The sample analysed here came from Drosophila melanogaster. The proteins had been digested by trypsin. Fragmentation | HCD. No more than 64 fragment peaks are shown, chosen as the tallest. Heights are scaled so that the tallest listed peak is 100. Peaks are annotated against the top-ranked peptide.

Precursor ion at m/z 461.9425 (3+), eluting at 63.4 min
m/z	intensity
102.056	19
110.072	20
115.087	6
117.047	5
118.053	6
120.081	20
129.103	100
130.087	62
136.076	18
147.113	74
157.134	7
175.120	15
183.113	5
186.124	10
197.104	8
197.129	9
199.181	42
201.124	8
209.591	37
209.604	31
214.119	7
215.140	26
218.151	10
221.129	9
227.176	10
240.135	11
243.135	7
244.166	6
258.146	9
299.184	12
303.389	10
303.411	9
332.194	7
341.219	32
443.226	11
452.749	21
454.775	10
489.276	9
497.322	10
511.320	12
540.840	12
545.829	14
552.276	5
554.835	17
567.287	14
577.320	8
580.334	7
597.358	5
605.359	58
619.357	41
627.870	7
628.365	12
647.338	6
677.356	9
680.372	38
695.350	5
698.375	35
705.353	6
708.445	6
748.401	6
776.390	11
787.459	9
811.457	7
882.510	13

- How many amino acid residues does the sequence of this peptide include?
  Length: 12 residues.

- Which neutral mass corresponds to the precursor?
  With 1.00728 as the proton mass, (m/z − 1.00728) × 3 = 1382.806 Da.

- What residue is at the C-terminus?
  The residue is lysine (K).

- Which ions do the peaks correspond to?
  y1 147.11
y5 577.32
y7 787.46
b5 597.36
b5^2 299.18
b8^2 454.78
b9^2 511.32
b10^2 554.84
b11^2 619.36
y1-18 129.10
y1-17 130.09
y2-18 258.15
b2-17 197.10
b5-17 580.33
b10-18^2 545.83
E immonium 102.06

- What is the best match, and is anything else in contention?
  GRLNRPLTLSEK (99%)

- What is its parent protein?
  Aconitate hydratase, mitochondrial (mAcon1, Q9VIE8), residues 64 to 75.

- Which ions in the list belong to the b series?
  b5, b8, b9, b10 and b11.